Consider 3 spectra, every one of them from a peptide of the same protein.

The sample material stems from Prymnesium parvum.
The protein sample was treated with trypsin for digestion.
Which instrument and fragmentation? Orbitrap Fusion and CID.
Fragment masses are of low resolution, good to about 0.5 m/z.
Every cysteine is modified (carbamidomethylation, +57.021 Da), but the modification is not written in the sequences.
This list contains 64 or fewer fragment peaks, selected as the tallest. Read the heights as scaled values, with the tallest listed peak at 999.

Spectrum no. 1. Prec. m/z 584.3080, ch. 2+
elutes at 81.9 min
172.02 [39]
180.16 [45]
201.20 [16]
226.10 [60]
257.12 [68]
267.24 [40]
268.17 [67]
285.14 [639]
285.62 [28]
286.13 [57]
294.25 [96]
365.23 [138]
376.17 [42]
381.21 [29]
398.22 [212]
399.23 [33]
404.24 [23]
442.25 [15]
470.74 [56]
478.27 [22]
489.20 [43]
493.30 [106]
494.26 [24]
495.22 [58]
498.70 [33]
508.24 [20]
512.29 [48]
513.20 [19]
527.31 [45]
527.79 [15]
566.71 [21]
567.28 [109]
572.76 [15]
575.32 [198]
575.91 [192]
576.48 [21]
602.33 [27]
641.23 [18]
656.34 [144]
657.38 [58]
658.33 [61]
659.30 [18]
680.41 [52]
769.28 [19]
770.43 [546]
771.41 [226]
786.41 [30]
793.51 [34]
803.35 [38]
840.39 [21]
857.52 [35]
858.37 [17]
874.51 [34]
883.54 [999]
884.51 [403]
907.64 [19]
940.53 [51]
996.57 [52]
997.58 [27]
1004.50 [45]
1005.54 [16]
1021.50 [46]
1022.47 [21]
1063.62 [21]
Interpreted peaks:
- y2 +FK, 294.25
- y3 +A, 365.23
- y4 +Q, 493.30
- y5 +Y, 656.34
- y6 +N, 770.43
- y7 +L, 883.54
- y8 +L, 996.57
- y9(2+) +G, 527.31
- b2 +NG, 172.02
- b3 +L, 285.14
- b4 +L, 398.22
- b5 +N, 512.29
- b7 +YQ, 803.35
- b8 +A, 874.51
- b9 +F, 1021.50
- b3-H2O, 267.24
- b3-NH3, 268.17
- b4-NH3, 381.21
- b5-NH3, 495.22
- b6-NH3, 658.33
- b7-NH3, 786.41
- b8-NH3, 857.52
- b9-NH3, 1004.50
- a3, 257.12
- precursor-H2O(2+), 575.32
- b4 M+1, 399.23
- b5 M+1, 513.20
- b6-NH3 M+1, 659.30
- y6 M+1, 771.41
- b8-NH3 M+1, 858.37
- y7 M+1, 884.51
- y8 M+1, 997.58
- b9-NH3 M+1, 1005.54
- b9 M+1, 1022.47
Peptide matches: {"NGLLNYQAFK": 0.99}

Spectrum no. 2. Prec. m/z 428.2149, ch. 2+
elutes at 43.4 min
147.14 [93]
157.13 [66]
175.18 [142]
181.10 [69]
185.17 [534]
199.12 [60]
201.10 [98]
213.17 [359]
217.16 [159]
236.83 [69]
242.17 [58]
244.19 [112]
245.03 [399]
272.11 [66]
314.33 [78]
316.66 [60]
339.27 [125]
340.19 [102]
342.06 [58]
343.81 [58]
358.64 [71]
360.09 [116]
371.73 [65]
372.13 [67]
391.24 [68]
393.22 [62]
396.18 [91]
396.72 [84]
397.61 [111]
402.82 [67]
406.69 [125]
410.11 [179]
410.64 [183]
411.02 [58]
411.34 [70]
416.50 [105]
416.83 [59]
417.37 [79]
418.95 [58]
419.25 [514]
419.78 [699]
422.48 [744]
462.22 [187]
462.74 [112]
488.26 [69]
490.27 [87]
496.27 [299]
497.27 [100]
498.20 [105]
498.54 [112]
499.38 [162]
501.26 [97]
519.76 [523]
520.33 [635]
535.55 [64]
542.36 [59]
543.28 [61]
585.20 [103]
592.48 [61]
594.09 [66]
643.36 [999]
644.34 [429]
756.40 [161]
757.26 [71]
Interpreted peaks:
- y1 +K, 147.14
- y4 +FSD, 496.27
- y5 +M[Oxidation], 643.36
- y6 +L, 756.40
- b2 +VL, 213.17
- b3 +M[Oxidation], 360.09
- y2-H2O, 244.19
- a2, 185.17
- precursor-H2O(2+), 419.25
- y4 M+1, 497.27
- y5 M+1, 644.34
- y6 M+1, 757.26
Peptide matches: {"VLM[Oxidation]FSDK": 0.95}

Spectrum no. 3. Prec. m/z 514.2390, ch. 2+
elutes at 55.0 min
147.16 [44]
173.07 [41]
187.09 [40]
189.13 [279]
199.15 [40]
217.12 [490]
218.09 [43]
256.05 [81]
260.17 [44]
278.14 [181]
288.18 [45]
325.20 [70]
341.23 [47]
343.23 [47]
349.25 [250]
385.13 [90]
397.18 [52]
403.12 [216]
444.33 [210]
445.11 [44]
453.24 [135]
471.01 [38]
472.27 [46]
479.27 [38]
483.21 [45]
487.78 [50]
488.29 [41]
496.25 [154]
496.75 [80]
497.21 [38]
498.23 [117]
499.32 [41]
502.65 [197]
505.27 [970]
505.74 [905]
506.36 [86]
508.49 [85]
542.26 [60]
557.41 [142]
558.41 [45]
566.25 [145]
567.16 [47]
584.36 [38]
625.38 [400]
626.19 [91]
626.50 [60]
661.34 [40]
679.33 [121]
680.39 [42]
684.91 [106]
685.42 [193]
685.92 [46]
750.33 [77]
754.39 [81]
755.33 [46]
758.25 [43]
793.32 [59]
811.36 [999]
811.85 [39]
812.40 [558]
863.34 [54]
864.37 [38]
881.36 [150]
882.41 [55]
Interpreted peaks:
- y1 +K, 147.16
- y2 +M, 278.14
- y3 +A, 349.25
- y5 +LY, 625.38
- y6 +E, 754.39
- y7 +G, 811.36
- b2 +DT, 217.12
- b4 +GE, 403.12
- b6 +LY, 679.33
- b7 +A, 750.33
- b8 +M, 881.36
- y2-H2O, 260.17
- y7-H2O, 793.32
- b2-H2O, 199.15
- b3-H2O, 256.05
- b4-H2O, 385.13
- b5-H2O, 498.23
- b6-H2O, 661.34
- b8-H2O, 863.34
- a2, 189.13
- a5, 488.29
- precursor-H2O(2+), 505.27
- b5-H2O M+1, 499.32
- y5 M+1, 626.19
- b6 M+1, 680.39
- y6 M+1, 755.33
- b8-H2O M+1, 864.37
- b8 M+1, 882.41
Peptide matches: {"DTGELYAMK": 0.99}

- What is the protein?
  Non-specific serine/threonine protein kinase (AB1Y20_001967, A0AB34J833).

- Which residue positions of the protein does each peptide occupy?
  DTGELYAMK (106-114), NGLLNYQAFK (517-526), VLMFSDK (527-533).

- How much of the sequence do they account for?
  The coverage comes to 26 of 562 residues, or 5%.